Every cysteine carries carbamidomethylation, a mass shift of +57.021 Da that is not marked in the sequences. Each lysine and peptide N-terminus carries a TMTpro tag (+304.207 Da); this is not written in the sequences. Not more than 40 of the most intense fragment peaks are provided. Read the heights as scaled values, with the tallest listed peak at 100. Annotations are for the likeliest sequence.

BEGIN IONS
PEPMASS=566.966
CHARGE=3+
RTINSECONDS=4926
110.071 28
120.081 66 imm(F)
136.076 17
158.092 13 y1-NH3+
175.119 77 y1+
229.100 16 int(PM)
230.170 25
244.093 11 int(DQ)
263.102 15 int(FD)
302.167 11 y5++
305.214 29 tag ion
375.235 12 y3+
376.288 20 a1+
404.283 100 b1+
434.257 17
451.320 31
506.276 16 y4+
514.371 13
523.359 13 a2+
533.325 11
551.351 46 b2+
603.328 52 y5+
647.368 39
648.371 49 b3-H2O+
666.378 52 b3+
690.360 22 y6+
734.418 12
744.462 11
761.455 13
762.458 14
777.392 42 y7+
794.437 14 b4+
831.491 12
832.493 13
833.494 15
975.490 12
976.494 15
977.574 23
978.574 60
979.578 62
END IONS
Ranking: {"VFDQQSSPMVTR": 0.99}
PTMs: only the fixed ones; Elemental formula: C67[13C]7H120N18[15N]2O23S; Calculated monoisotopic mass: 1697.8731 Da; Backbone bonds with an ion: 10 of 11; Protein match: Phosphatidylinositol 3,4,5-trisphosphate 5-phosphatase 2 (INPPL1, O15357); Species: Homo sapiens; Precursor neutral mass: 1697.876 Da; Residues whose order the peaks leave open: V10-T11

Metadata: The sample was obtained from Homo sapiens. The digestion used trypsin. Recorded with HCD fragmentation (instrument: Orbitrap Exploris 480).